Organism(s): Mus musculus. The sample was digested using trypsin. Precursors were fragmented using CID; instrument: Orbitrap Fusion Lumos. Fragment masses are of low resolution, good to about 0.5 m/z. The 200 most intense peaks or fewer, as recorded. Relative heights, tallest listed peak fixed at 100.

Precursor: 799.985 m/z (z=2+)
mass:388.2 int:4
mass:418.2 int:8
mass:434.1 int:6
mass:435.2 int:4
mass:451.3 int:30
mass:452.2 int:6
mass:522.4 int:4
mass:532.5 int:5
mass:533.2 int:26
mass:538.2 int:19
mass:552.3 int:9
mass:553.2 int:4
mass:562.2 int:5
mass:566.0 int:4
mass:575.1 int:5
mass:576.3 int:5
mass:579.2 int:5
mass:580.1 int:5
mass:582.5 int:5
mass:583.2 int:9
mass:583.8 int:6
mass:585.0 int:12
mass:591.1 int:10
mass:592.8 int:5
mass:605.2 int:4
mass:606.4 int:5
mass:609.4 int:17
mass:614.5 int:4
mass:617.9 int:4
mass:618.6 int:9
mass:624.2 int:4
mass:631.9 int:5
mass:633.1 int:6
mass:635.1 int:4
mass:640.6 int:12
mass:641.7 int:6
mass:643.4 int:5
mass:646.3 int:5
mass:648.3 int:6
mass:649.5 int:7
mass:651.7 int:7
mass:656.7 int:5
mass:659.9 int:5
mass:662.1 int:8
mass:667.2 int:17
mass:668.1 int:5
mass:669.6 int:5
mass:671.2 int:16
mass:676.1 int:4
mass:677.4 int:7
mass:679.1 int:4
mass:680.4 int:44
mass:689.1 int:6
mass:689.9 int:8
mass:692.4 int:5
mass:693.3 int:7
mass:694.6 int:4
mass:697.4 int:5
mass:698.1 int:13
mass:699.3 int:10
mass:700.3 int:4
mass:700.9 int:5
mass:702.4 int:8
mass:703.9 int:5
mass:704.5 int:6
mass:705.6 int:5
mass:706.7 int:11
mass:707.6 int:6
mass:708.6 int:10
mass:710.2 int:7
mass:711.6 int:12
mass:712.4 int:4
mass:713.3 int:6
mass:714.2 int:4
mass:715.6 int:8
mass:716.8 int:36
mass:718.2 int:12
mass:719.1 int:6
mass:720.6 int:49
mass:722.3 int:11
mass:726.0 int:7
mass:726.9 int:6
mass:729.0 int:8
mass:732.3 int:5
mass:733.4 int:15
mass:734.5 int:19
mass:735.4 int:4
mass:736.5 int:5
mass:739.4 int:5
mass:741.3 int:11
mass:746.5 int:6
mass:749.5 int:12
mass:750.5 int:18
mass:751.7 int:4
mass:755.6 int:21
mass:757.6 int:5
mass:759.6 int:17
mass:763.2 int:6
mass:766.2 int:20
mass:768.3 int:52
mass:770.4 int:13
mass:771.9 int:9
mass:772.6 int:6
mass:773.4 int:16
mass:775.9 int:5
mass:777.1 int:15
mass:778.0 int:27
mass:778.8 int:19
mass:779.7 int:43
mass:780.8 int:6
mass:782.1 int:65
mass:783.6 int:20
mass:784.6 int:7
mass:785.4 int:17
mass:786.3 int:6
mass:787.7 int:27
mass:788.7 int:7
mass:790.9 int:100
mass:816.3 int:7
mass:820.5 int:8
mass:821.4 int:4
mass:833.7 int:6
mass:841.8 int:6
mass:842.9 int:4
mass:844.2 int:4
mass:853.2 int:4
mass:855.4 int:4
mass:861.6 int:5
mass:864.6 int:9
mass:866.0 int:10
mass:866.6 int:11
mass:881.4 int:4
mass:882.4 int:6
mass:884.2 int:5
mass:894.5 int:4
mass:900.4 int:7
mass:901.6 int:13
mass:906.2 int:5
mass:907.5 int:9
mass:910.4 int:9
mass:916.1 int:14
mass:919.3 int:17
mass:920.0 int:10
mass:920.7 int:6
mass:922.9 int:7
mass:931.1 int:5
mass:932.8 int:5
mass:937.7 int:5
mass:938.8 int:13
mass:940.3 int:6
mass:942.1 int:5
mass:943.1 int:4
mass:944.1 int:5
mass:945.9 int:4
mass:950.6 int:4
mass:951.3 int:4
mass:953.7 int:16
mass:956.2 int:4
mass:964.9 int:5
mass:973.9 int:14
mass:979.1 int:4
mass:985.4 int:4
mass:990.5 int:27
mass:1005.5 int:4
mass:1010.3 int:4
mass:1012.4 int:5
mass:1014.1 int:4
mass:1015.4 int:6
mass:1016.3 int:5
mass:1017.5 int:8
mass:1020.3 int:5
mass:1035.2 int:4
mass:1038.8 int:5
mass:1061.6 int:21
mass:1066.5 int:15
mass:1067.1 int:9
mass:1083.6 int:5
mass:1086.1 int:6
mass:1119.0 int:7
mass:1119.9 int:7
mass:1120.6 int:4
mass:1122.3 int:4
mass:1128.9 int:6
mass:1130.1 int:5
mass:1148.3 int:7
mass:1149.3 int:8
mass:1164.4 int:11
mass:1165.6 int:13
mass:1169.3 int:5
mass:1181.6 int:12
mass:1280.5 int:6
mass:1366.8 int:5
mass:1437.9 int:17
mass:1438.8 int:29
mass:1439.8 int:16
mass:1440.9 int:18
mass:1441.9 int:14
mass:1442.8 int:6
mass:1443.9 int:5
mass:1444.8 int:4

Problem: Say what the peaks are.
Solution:
m/z 418.2: b1
m/z 451.3: y1
m/z 452.2: y1 M+1
m/z 533.2: b2
m/z 538.2: y2
m/z 609.4: y3
m/z 646.3: b3
m/z 680.4: y4
m/z 733.4: b4
m/z 779.7: y5
m/z 780.8: y5 M+1
m/z 790.9: parent-H2O++
m/z 820.5: b5
m/z 821.4: b5 M+1
m/z 866.6: y6
m/z 901.6: b6-H2O
m/z 990.5: b7
m/z 1061.6: b8
m/z 1181.6: y9

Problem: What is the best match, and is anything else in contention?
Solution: [TMTpro]-LDLSSVAASK[TMTpro], 99%

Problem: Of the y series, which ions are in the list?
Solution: y1, y2, y3, y4, y5, y6 and y9.

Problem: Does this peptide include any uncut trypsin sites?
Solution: There are none.

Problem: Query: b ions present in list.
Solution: b1, b2, b3, b4, b5, b7 and b8.

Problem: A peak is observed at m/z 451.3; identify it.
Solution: The peak at m/z 451.3 is assigned to y1, which represents the last residue (K), charge 1+.